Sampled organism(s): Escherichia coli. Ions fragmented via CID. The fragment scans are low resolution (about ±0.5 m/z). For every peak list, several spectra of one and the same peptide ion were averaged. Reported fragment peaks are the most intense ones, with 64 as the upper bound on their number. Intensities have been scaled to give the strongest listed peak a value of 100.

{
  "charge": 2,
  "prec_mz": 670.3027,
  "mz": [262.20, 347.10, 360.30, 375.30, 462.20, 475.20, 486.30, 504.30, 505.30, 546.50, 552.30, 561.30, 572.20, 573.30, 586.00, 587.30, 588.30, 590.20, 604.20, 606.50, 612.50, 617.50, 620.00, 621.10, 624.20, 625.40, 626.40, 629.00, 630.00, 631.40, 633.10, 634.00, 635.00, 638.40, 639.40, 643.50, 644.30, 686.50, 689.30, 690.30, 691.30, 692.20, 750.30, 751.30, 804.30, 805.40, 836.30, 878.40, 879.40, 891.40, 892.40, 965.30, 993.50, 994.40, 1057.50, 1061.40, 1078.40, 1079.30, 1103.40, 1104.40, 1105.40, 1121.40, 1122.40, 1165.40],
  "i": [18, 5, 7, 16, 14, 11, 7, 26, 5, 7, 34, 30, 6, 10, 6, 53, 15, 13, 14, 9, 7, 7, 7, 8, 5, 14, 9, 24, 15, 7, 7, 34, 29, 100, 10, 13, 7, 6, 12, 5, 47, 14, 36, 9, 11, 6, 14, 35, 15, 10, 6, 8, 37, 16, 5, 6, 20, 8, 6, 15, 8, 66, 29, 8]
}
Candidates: {"AM[Oxidation]QDQVM[Oxidation]ELSR": "99%"}
Formula: C52H90N16O21S2; Cleavages seen: 9 of 10; Source protein: Periplasmic beta-glucosidase (bglX, P33363); Organism: Escherichia coli; Residues the ladder does not order: A1-M2
Identified fragments:
  1121.40 y9
  993.50 y8
  750.30 y6
  878.40 y7
  552.30 y9-H2O^2
  561.30 y9^2
  1122.40 y9+i
  504.30 y4
  1078.40 b9
  262.20 y2
  994.40 y8+i
  375.30 y3
  879.40 y7+i
  462.20 b4
  836.30 b7
  590.20 b5
  689.30 b6
  573.30 b5-NH3
  751.30 y6+i
  1165.40 b10
  1079.30 b9+i
  965.30 b8
  486.30 y4-H2O
  1061.40 b9-NH3
  572.20 b5-H2O
  347.10 b3
  505.30 y4+i
  690.30 b6+i